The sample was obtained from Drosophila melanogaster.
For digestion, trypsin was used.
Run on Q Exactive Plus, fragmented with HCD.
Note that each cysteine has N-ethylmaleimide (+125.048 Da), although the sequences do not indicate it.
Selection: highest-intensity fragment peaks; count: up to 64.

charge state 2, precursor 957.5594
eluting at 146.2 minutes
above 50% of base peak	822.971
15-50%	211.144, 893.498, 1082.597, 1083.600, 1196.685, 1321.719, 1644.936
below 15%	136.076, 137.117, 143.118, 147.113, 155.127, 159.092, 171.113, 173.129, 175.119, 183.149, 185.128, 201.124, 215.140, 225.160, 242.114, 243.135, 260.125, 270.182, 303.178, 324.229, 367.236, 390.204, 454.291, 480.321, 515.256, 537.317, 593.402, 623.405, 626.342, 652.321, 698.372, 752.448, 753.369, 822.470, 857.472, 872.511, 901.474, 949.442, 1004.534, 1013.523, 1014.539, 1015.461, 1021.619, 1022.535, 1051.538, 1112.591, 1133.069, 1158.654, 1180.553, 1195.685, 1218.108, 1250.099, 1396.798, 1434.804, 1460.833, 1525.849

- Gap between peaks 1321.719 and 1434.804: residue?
  With a residue mass of 113.084, leucine or isoleucine (L/I) matches the gap of 113.085.

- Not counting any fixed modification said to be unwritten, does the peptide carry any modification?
  Yes, it bears a heavy SILAC label on K8 and a heavy SILAC label on K17.

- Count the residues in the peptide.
  Residues: 17.

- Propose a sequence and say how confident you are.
  GLVPLIYK(+8)EPGLGDWLK(+8)
Conf.: high

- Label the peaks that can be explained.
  {"imm Y": 136.08, "y1-H2O": 137.12, "a2": 143.12, "y1": 155.13, "imm W": 159.09, "b2": 171.11, "int(PL-CO)": 183.15, "int(PL)": 211.14, "b3": 270.18, "int(PLI)": 324.23, "b4": 367.24, "y3": 454.29, "b5": 480.32, "b6": 593.40, "int(PLIYK(+8))": 623.41, "y5": 626.34, "int(PLIYK(+8)E)": 752.45, "y14 2+": 822.97, "y15 2+": 872.51, "y8": 893.50, "y9-H2O": 1004.53, "b9": 1021.62, "y9": 1022.54, "y10": 1158.65, "y11": 1321.72, "y12": 1434.80, "b14": 1460.83, "y14": 1644.94}

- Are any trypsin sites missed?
  No missed cleavages.

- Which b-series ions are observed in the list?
  b2, b3, b4, b5, b6, b9 and b14.